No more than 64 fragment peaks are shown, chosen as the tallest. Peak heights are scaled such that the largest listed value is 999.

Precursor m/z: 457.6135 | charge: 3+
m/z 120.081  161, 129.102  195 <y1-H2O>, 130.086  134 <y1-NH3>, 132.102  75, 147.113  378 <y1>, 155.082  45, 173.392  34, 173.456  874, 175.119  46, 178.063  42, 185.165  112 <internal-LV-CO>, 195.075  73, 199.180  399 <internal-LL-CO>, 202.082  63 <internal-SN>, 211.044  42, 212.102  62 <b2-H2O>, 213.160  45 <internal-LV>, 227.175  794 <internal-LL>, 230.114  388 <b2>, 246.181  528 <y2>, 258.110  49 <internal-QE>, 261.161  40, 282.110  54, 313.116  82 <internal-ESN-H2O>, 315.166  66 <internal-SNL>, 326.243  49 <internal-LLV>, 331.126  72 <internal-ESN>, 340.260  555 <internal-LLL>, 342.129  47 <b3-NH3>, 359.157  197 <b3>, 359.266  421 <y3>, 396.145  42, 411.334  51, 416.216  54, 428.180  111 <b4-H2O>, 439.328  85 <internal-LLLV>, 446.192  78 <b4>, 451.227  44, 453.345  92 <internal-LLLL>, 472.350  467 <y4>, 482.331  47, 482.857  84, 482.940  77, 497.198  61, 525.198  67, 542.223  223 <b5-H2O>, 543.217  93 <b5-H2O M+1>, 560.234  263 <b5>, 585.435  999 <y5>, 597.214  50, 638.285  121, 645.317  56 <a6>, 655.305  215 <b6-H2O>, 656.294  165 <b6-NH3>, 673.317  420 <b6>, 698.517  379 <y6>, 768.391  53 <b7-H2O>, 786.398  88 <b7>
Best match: TQESNLLLLLVK 0.99
Formula: C62H111N15O19
Calculated monoisotopic mass: 1369.8181 Da
Mass error: +0.4 ppm
Matched intensity: 79%
Cleavages seen: 10 of 11
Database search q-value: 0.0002

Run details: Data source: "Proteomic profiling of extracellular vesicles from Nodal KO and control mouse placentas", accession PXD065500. Sample source (organism): Mus musculus. The sample: material: placental extracellular vesicles; time: embryonic day 10.5; extract: size exclusion chromatography EVs, gel band. The digesting enzyme was trypsin. Data were collected on Orbitrap Fusion.